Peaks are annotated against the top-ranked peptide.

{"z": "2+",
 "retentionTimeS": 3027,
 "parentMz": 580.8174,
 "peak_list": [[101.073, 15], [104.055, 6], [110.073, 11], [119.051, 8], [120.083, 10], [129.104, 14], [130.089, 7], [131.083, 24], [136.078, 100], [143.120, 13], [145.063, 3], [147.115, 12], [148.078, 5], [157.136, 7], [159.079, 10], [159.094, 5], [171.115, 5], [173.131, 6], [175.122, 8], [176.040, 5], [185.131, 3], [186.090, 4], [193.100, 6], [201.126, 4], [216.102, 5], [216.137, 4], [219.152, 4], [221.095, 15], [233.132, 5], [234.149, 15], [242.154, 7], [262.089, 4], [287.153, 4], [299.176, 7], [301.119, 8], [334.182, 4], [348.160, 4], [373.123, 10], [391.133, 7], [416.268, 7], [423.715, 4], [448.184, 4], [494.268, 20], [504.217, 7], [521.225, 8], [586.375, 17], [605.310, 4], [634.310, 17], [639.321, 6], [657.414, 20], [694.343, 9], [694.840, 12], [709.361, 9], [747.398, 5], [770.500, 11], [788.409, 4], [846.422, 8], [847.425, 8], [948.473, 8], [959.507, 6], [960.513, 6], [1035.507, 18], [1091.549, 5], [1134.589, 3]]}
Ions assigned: 175.122 y(1), 416.268 y(3), 586.375 y(5), 657.414 y(6), 770.500 y(7), 176.040 b(1), 391.133 b(3), 504.217 b(4), 373.123 b(3)-H2O, 101.073 imm Q, 104.055 imm M
Top candidate: [Formyl]-M[Oxidation]SQLAGIIQR
Match probability: 0.70
Other candidates: M[Oxidation]S[Formyl]QLAGIIQR, probability 0.15

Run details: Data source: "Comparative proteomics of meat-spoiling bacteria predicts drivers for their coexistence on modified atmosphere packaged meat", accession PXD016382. Experimental condition: material: bacterial cells; medium: meat simulation medium; time: exponential growth phase. The digestion used trypsin. Note that the data were acquired on Q Exactive HF-X with HCD fragmentation.